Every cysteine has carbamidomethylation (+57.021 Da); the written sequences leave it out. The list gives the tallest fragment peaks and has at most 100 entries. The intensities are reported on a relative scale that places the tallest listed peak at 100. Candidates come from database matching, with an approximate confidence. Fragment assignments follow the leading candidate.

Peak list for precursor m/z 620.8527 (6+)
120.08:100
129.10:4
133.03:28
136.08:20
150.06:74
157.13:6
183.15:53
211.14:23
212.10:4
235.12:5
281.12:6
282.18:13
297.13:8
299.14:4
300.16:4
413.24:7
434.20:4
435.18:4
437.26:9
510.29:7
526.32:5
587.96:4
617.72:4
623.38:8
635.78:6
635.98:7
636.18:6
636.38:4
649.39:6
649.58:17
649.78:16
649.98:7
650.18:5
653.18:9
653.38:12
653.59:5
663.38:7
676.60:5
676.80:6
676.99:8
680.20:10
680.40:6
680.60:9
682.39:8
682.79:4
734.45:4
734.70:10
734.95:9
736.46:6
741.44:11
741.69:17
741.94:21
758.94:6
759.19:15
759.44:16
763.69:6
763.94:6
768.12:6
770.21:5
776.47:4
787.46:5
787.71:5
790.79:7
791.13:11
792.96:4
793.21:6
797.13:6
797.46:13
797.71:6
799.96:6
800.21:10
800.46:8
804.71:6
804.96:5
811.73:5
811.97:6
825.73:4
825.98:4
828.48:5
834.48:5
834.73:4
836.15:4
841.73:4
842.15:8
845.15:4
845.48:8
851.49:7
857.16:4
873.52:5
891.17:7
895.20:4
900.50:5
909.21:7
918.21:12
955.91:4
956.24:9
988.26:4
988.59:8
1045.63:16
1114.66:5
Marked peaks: 120.08 (Imm-F) | 136.08 (Imm-Y) | 150.06 (y1) | 183.15 (a2) | 211.14 (b2) | 281.12 (internal-PNS-H2O) | 282.18 (b3) | 297.13 (y2) | 299.14 (internal-PNS) | 300.16 (internal-AID) | 413.24 (internal-LAID) | 437.26 (b8++) | 510.29 (b5) | 623.38 (b6) | 736.46 (b7) | 873.52 (b8) | 988.26 (b26+++) | 988.59 (b26+++ iso1)
Top hit: PLAIDLLHPSPASEKRKHKLKRLVPHPNSYFM [90%]
Modified residues: none
Molecular formula: C171H275N49O42S
Theoretical neutral mass: 3719.0610 Da
Precursor error: +3.1 ppm
Backbone bonds with an ion: 9 of 31
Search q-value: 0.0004
From protein: 40S ribosomal protein S27 (LOC113499356, A0A7E5W4Q2)
Protein's organism: Trichoplusia ni
Measured neutral mass: 3719.073 Da

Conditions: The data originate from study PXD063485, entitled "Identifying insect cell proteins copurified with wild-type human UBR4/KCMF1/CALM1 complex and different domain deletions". Sample origin: Trichoplusia ni. Proteins were subjected to digestion with Asp-N. The peptide ions were fragmented by HCD; the mass spectrometer was Orbitrap Exploris 480.